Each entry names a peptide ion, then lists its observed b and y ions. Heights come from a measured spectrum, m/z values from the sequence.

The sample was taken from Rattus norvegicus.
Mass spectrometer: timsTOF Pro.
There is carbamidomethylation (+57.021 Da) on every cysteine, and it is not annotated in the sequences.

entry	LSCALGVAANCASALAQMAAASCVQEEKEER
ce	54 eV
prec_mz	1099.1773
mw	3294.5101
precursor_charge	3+
- 361.154 | 348 <b3>
- 432.191 | 923 <b4>
- 433.204 | 550 <y3>
- 545.275 | 942 <b5>
- 561.299 | 152 <y4>
- 602.297 | 417 <b6>
- 647.291 | 228 <y10^2>
- 690.342 | 278 <y5>
- 701.365 | 493 <b7>
- 718.328 | 443 <y12^2>
- 753.846 | 398 <y13^2>
- 772.402 | 354 <b8>
- 819.367 | 411 <y14^2>
- 819.384 | 228 <y6>
- 843.439 | 329 <b9>
- 883.396 | 424 <y15^2>
- 947.443 | 126 <y7>
- 1046.511 | 386 <y8>
- 1054.491 | 360 <y19^2>
- 1090.010 | 461 <y20^2>
- 1170.025 | 544 <y21^2>
- 1227.046 | 272 <y22^2>
- 1262.565 | 487 <y23^2>
- 1293.574 | 126 <y10>
- 1298.083 | 999 <y24^2>
- 1347.618 | 417 <y25^2>
- 1364.611 | 253 <y11>
- 1376.128 | 531 <y26^2>
- 1432.670 | 405 <y27^2>
- 1435.648 | 126 <y12>
- 1468.189 | 557 <y28^2>
//

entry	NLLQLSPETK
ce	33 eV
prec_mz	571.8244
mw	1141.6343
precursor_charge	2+
- 228.134 | 248 <b2>
- 341.218 | 291 <b3>
- 377.203 | 363 <y3>
- 474.256 | 642 <y4>
- 561.288 | 291 <y5>
- 582.361 | 466 <b5>
- 674.372 | 478 <y6>
- 802.430 | 999 <y7>
- 895.488 | 502 <b8>
- 915.515 | 448 <y8>
- 996.536 | 351 <b9>
- 1028.599 | 381 <y9>
//

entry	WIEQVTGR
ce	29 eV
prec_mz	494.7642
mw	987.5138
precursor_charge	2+
- 232.140 | 705 <y2>
- 300.171 | 542 <b2>
- 333.188 | 589 <y3>
- 432.257 | 488 <y4>
- 560.315 | 573 <y5>
- 656.340 | 612 <b5>
- 689.358 | 999 <y6>
- 802.442 | 364 <y7>
//